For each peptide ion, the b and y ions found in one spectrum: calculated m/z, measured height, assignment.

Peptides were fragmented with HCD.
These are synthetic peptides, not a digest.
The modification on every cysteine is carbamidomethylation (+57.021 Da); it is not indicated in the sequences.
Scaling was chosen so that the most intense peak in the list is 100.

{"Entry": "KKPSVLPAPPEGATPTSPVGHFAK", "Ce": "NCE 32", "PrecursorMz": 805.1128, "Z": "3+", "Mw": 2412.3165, "peak_list": [
  {"MZ": 129.102, "i": 39, "ion": "b2^2"},
  {"MZ": 147.113, "i": 16, "ion": "y1"},
  {"MZ": 218.150, "i": 9, "ion": "y2"},
  {"MZ": 257.197, "i": 19, "ion": "b2"},
  {"MZ": 354.250, "i": 4, "ion": "b3"},
  {"MZ": 365.218, "i": 13, "ion": "y3"},
  {"MZ": 375.747, "i": 2, "ion": "b7^2"},
  {"MZ": 378.214, "i": 7, "ion": "y7^2"},
  {"MZ": 411.266, "i": 6, "ion": "b8^2"},
  {"MZ": 421.730, "i": 6, "ion": "y8^2"},
  {"MZ": 459.792, "i": 6, "ion": "b9^2"},
  {"MZ": 502.277, "i": 7, "ion": "y4"},
  {"MZ": 520.780, "i": 33, "ion": "y10^2"},
  {"MZ": 540.350, "i": 8, "ion": "b5"},
  {"MZ": 559.299, "i": 23, "ion": "y5"},
  {"MZ": 571.304, "i": 8, "ion": "y11^2"},
  {"MZ": 572.840, "i": 4, "ion": "b11^2"},
  {"MZ": 601.351, "i": 4, "ion": "b12^2"},
  {"MZ": 636.869, "i": 13, "ion": "b13^2"},
  {"MZ": 653.434, "i": 32, "ion": "b6"},
  {"MZ": 658.367, "i": 5, "ion": "y6"},
  {"MZ": 687.393, "i": 15, "ion": "b14^2"},
  {"MZ": 748.381, "i": 7, "ion": "y15^2"},
  {"MZ": 750.487, "i": 4, "ion": "b7"},
  {"MZ": 755.420, "i": 49, "ion": "y7"},
  {"MZ": 796.907, "i": 74, "ion": "y16^2"},
  {"MZ": 821.524, "i": 48, "ion": "b8"},
  {"MZ": 842.452, "i": 32, "ion": "y8"},
  {"MZ": 880.952, "i": 4, "ion": "y18^2"},
  {"MZ": 937.494, "i": 3, "ion": "y19^2"},
  {"MZ": 943.500, "i": 18, "ion": "y9"},
  {"MZ": 1040.552, "i": 100, "ion": "y10"},
  {"MZ": 1141.600, "i": 11, "ion": "y11"},
  {"MZ": 1144.672, "i": 5, "ion": "b11"},
  {"MZ": 1201.694, "i": 4, "ion": "b12"},
  {"MZ": 1212.637, "i": 5, "ion": "y12"},
  {"MZ": 1269.659, "i": 12, "ion": "y13"},
  {"MZ": 1272.731, "i": 7, "ion": "b13"},
  {"MZ": 1373.779, "i": 8, "ion": "b14"},
  {"MZ": 1398.701, "i": 5, "ion": "y14"},
  {"MZ": 1495.754, "i": 12, "ion": "y15"},
  {"MZ": 1592.807, "i": 5, "ion": "y16"},
  {"MZ": 1760.897, "i": 4, "ion": "y18"}
]}

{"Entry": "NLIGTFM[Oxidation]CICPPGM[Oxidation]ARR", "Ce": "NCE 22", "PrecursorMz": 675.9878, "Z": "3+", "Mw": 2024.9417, "peak_list": [
  {"MZ": 228.134, "i": 39, "ion": "b2"},
  {"MZ": 341.218, "i": 26, "ion": "b3"},
  {"MZ": 398.240, "i": 2, "ion": "b4"},
  {"MZ": 400.713, "i": 4, "ion": "y7^2"},
  {"MZ": 480.729, "i": 1, "ion": "y8^2"},
  {"MZ": 617.286, "i": 1, "ion": "y10^2"},
  {"MZ": 690.804, "i": 4, "ion": "y11^2"},
  {"MZ": 764.338, "i": 8, "ion": "y12^2"},
  {"MZ": 814.862, "i": 8, "ion": "y13^2"},
  {"MZ": 843.373, "i": 100, "ion": "y14^2"},
  {"MZ": 899.915, "i": 79, "ion": "y15^2"}
]}

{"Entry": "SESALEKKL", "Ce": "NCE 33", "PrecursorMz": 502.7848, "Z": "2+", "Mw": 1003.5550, "peak_list": [
  {"MZ": 132.102, "i": 8, "ion": "y1"},
  {"MZ": 217.082, "i": 100, "ion": "b2"},
  {"MZ": 260.197, "i": 26, "ion": "y2"},
  {"MZ": 304.114, "i": 21, "ion": "b3"},
  {"MZ": 315.713, "i": 5, "ion": "y5^2"},
  {"MZ": 351.231, "i": 5, "ion": "y6^2"},
  {"MZ": 375.151, "i": 9, "ion": "b4"},
  {"MZ": 388.292, "i": 36, "ion": "y3"},
  {"MZ": 394.747, "i": 36, "ion": "y7^2"},
  {"MZ": 437.237, "i": 4, "ion": "b8^2"},
  {"MZ": 459.269, "i": 8, "ion": "y8^2"},
  {"MZ": 488.235, "i": 3, "ion": "b5"},
  {"MZ": 517.334, "i": 22, "ion": "y4"},
  {"MZ": 617.278, "i": 2, "ion": "b6"},
  {"MZ": 630.419, "i": 29, "ion": "y5"},
  {"MZ": 701.456, "i": 21, "ion": "y6"},
  {"MZ": 745.373, "i": 1, "ion": "b7"},
  {"MZ": 788.488, "i": 83, "ion": "y7"},
  {"MZ": 873.468, "i": 4, "ion": "b8"},
  {"MZ": 917.530, "i": 2, "ion": "y8"}
]}